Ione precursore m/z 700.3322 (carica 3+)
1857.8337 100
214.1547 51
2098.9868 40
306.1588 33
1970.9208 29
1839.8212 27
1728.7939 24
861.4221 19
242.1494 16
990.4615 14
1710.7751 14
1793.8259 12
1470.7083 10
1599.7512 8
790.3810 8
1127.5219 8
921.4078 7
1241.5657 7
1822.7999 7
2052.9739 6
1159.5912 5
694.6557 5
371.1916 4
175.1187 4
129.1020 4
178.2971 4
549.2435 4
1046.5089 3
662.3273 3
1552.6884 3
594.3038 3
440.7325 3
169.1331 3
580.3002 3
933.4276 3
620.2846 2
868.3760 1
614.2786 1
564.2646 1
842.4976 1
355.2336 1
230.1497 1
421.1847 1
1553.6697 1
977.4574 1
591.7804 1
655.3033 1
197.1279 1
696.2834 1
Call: (cam)-ALEEETKNHEAQIQDMR
Match probability: 0.85
Next best: anything else, probability 0.15
Error: -0.1 ppm; Intensity explained: 87%; Bonds covered: 15 of 16; Species: Homo sapiens; Stretches of unproven order: T6-K7
Ion assignments: 175.1187 -> y1 +R | 306.1588 -> y2 +M | 421.1847 -> y3 +D | 549.2435 -> y4 +Q | 662.3273 -> y5 +I | 790.3810 -> y6 +Q | 861.4221 -> y7 +A | 990.4615 -> y8 +E | 1127.5219 -> y9 +H | 564.2646 -> y9^2+ | 1241.5657 -> y10 +N | 1470.7083 -> y12 +TK | 1599.7512 -> y13 +E | 1728.7939 -> y14 +E | 1857.8337 -> y15 +E | 1970.9208 -> y16 +L | 242.1494 -> b2 +(cam)-AL | 371.1916 -> b3 +E | 655.3033 -> b11^2+ | 1793.8259 -> b15 | 1710.7751 -> y14-H2O | 1839.8212 -> y15-H2O | 977.4574 -> y16-NH3^2+ | 214.1547 -> a2 | 694.6557 -> precursor-NH3^3+ | 2098.9868 -> precursor | 230.1497 -> internal TK

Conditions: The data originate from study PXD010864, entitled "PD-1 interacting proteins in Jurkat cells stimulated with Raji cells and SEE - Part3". The sample was taken from Homo sapiens. Conditions of this sample: strain: Jurkat T cells with Raji B cells; material: cell lysate; extract: Strep-Tactin affinity purification of PD-1 complexes. Digestion of the proteins employed trypsin. Instrument used: Orbitrap Fusion Lumos. The peak lists were processed by MaxQuant, which moves fragments of known charge to their 1+ m/z.